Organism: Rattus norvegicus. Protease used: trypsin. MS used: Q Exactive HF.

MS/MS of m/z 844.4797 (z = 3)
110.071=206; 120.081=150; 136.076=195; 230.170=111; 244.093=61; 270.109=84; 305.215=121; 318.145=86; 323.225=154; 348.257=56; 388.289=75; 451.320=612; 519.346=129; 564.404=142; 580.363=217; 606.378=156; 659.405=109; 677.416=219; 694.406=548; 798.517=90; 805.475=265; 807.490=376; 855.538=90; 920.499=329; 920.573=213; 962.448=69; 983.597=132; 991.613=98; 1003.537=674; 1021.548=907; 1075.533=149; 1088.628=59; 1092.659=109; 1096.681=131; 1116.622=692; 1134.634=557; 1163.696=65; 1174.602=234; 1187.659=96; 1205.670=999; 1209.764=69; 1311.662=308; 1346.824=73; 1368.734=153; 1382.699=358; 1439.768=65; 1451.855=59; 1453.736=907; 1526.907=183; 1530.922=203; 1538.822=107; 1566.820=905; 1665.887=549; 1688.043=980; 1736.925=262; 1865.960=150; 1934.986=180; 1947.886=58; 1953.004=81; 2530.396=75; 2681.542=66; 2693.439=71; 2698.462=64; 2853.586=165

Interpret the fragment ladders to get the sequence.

Since the precursor at m/z 844.4797 has charge 3+, its neutral mass is 2530.417 Da.

The y series goes from the C-terminus, and its starting value is water plus a proton (19.018):
y1 451.320: +432.302 = K(+304.21)
y2 580.363: +129.043 = E
y3 694.406: +114.043 = N
y4 807.490: +113.084 = L/I
y5 920.573: +113.083 = L/I
y6 991.613: +71.040 = A
y7 1092.659: +101.046 = T
y8 1163.696: +71.037 = A
End of the y ladder to MH+: 1367.73 = residues left unassigned

b ions in order from the N-terminus, measured from a proton (1.007):
b2 519.346: +518.339 = tentatively L/I + T, after taking off the terminal +304.21, order unknown
b3 606.378: +87.032 = S
b4 677.416: +71.038 = A
b5 805.475: +128.059 = Q
b6 920.499: +115.024 = D
b7 1021.548: +101.049 = T
b8 1134.634: +113.086 = L/I
b9 1205.670: +71.036 = A
b10 1368.734: +163.064 = Y
b11 1439.768: +71.034 = A

Together the steps give (518.339 Da)SAQDTLAYATALLNEK[+304.2071], with each open stretch written as its mass. L is written for L/I.

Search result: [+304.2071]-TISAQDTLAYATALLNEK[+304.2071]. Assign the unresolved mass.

[+304.2071]-TI accounts for the 518.339 gap (calc. 518.339).
Calculated mass 2530.414 Da; observed 2530.417 Da.

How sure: 99%
Peak labels: immonium Y = 136.076 | int(QD) = 244.093 | tag ion = 305.215 | y1 = 451.320 | b2 = 519.346 | y2 = 580.363 | b3 = 606.378 | b4-H2O = 659.405 | b4 = 677.416 | y3 = 694.406 | b5 = 805.475 | y4 = 807.490 | b6 = 920.499 | y5 = 920.573 | y6 = 991.613 | b7-H2O = 1003.537 | b7 = 1021.548 | y7 = 1092.659 | b8-H2O = 1116.622 | b8 = 1134.634 | y8 = 1163.696 | b9-H2O = 1187.659 | b9 = 1205.670 | b10 = 1368.734 | b11 = 1439.768